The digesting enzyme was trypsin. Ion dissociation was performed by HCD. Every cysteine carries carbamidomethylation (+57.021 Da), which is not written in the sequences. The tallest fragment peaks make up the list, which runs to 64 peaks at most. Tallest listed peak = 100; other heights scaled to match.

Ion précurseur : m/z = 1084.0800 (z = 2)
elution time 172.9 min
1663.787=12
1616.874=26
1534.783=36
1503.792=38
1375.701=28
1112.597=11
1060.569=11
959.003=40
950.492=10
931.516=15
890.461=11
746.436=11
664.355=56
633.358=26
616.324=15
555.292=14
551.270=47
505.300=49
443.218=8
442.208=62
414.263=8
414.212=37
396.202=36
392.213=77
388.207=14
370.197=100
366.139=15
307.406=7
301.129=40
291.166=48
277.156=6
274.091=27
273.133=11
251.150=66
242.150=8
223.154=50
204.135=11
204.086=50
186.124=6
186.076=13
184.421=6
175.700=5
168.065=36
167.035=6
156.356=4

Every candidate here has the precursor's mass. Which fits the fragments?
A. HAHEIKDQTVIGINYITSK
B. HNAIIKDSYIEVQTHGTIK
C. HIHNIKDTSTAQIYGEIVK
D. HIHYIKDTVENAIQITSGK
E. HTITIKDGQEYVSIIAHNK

The answer is D. b and y ions matched to peaks: 0 for A, 1 for B, 4 for C, 18 for D and 0 for E.

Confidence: 0.99
Annotated peaks: 204.135 is y2; 291.166 is y3; 392.213 is y4; 505.300 is y5; 633.358 is y6; 746.436 is y7; 931.516 is y9; 1060.569 is y10; 1375.701 is y13; 1503.792 is y14; 1616.874 is y15; 890.461 is y16 2+; 959.003 is y17 2+; 251.150 is b2; 388.207 is b3; 551.270 is b4; 664.355 is b5; 1534.783 is b13; 186.124 is y2-H2O; 616.324 is y6-NH3; 950.492 is y17-NH3 2+; 370.197 is b3-H2O; 223.154 is a2; 242.150 is IQ internal; 273.133 is HY-CO internal; 277.156 is YI internal; 301.129 is HY internal; 414.212 is IHY internal